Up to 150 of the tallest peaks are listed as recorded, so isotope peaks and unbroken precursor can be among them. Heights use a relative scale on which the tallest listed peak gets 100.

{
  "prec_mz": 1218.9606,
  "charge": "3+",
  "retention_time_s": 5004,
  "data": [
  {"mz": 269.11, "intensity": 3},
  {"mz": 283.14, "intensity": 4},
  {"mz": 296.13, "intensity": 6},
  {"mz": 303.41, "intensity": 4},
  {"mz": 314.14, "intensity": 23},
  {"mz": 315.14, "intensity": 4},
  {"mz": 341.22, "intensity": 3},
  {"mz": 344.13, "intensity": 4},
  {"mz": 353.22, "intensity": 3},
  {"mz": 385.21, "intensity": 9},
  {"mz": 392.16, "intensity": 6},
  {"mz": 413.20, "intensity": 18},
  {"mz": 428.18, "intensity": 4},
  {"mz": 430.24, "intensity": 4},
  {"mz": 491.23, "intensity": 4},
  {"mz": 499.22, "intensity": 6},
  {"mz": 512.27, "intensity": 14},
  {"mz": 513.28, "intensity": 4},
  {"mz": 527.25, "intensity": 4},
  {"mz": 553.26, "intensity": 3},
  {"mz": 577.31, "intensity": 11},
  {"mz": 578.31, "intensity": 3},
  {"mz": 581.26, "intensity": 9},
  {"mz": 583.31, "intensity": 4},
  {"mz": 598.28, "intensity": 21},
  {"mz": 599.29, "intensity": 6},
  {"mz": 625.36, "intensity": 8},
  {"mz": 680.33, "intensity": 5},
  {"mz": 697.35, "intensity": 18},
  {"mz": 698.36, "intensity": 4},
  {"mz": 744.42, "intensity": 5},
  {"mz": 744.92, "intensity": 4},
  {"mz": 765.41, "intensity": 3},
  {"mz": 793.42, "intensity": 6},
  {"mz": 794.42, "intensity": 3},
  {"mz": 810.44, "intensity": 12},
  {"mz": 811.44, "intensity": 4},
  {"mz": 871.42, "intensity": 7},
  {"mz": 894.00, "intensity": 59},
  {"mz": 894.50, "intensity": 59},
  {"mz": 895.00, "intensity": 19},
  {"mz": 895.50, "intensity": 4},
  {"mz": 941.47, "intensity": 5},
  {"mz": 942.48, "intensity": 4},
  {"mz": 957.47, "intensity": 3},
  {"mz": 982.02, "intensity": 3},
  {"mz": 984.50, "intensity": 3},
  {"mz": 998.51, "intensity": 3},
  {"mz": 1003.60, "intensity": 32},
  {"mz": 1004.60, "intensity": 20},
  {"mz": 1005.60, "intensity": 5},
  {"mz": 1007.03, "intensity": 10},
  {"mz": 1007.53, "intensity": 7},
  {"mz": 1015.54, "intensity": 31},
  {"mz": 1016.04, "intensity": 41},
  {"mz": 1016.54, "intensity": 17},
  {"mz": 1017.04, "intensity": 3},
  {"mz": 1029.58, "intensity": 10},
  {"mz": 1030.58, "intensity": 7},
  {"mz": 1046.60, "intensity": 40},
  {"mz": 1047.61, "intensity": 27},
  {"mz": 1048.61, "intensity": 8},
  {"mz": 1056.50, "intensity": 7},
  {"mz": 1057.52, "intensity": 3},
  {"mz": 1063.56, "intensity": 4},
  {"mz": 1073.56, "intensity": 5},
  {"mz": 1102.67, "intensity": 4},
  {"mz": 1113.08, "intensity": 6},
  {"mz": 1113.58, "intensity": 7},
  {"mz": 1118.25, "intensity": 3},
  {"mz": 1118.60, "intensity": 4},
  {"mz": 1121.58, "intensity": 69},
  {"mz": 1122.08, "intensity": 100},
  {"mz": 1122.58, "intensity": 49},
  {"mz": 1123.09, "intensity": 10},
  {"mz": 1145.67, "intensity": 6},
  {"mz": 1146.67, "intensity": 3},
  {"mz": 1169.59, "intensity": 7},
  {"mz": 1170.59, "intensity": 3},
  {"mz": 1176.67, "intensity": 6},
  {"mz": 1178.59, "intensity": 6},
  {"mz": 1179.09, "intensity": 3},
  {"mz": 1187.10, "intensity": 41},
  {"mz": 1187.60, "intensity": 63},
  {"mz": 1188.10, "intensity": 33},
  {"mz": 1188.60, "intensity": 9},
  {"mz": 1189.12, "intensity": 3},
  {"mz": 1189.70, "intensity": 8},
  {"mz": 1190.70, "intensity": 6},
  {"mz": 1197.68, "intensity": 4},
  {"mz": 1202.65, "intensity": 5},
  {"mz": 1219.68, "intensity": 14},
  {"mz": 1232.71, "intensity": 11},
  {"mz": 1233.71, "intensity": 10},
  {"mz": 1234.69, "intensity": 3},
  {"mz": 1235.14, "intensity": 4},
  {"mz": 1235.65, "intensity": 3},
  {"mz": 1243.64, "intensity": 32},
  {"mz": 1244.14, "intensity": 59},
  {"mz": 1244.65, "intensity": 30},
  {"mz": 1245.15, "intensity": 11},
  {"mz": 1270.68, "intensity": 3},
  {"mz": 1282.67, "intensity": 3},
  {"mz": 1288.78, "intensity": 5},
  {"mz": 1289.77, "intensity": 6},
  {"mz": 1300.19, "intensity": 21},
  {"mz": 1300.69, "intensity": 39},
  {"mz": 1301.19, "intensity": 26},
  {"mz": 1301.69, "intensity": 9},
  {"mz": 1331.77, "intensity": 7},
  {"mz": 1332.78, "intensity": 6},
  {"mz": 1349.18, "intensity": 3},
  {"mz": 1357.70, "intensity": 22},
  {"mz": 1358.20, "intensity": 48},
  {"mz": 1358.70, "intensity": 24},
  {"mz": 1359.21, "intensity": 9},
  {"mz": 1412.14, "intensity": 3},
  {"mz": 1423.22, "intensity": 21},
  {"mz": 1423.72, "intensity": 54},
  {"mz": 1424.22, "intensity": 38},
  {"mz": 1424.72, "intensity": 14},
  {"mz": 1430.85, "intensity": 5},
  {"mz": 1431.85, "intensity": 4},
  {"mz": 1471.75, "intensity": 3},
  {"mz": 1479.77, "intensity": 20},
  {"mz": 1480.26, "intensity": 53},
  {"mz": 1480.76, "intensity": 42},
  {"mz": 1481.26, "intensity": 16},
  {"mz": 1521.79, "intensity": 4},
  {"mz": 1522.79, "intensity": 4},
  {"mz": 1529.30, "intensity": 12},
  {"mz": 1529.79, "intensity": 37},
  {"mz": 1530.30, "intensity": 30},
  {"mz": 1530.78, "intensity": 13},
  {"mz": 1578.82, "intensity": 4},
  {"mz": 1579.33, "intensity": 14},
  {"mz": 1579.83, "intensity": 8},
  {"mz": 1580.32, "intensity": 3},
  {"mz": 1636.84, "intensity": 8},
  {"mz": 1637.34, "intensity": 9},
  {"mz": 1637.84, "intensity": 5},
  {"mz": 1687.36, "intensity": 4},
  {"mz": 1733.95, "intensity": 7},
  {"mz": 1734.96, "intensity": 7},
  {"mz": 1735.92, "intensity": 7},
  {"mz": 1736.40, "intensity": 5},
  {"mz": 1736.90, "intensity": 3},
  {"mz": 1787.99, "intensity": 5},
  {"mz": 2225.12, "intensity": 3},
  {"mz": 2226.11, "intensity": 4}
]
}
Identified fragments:
mz,ion
430.24,y4
577.31,y5 +F
744.42,y13 2+
894.00,y16 2+ +GLE
1015.54,y18 2+ +QD
1121.58,y20 2+ +PD
1187.10,y21 2+ +M
1243.64,y22 2+ +L
1300.19,y23 2+ +I
1357.70,y24 2+ +D
1423.22,y25 2+ +M
1479.77,y26 2+ +L
1529.30,y27 2+ +V
1578.82,y28 2+ +V
283.14,b3 +ANP
499.22,b5 +TD
598.28,b6 +V
697.35,b7 +V
810.44,b8 +L
941.47,b9 +M
1056.50,b10 +D
1169.59,b11 +I
1282.67,b12 +L
1007.03,y18-NH3 2+
2225.12,y20-NH3
1178.59,y21-NH3 2+
1235.14,y22-NH3 2+
581.26,b6-NH3
680.33,b7-NH3
296.13,int. PTD-H2O
314.14,int. PTD
344.13,int. MPD
413.20,int. PTDV
428.18,int. NPTD
512.27,int. PTDVV
625.36,int. PTDVVL
315.14,int. PTD 13C
513.28,int. PTDVV 13C
578.31,y5 13C
599.29,b6 13C
698.36,b7 13C
744.92,y13 2+ 13C
811.44,b8 13C
894.50,y16 2+ 13C
895.00,y16 2+ 13C2
895.50,y16 2+ 13C3
942.48,b9 13C
1007.53,y18-NH3 2+ 13C
1016.04,y18 2+ 13C
1016.54,y18 2+ 13C2
1017.04,y18 2+ 13C3
1122.08,y20 2+ 13C
1122.58,y20 2+ 13C2
1123.09,y20 2+ 13C3
1170.59,b11 13C
1179.09,y21-NH3 2+ 13C
1187.60,y21 2+ 13C
1188.10,y21 2+ 13C2
1188.60,y21 2+ 13C3
1244.14,y22 2+ 13C
1244.65,y22 2+ 13C2
1245.15,y22 2+ 13C3
1300.69,y23 2+ 13C
1301.19,y23 2+ 13C2
1301.69,y23 2+ 13C3
1358.20,y24 2+ 13C
1358.70,y24 2+ 13C2
1359.21,y24 2+ 13C3
1423.72,y25 2+ 13C
1424.22,y25 2+ 13C2
1424.72,y25 2+ 13C3
1480.26,y26 2+ 13C
1480.76,y26 2+ 13C2
1481.26,y26 2+ 13C3
1529.79,y27 2+ 13C
1530.30,y27 2+ 13C2
1530.78,y27 2+ 13C3
1579.33,y28 2+ 13C
1579.83,y28 2+ 13C2
2226.11,y20-NH3 13C
Sequence: ANPTDVVLMDILMPDQDGLESILALRQEFPSAR
Confidence in the match: 0.90
Lower-ranked matches: none close
Mods: none; Elemental formula: C159H260N42O52S2; Calculated mass: 3653.8433 Da; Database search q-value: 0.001; Measured neutral mass: 3653.860 Da; Residues whose order the peaks leave open: A1-P3, T4-D5, P14-D15, Q16-D17, G18-E20, S21-E28, P30-R33

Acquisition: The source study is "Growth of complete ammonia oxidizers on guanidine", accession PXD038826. Organism of origin: Candidatus Nitrospira inopinata. The sample was digested using trypsin. Run on Q Exactive HF, fragmented with HCD.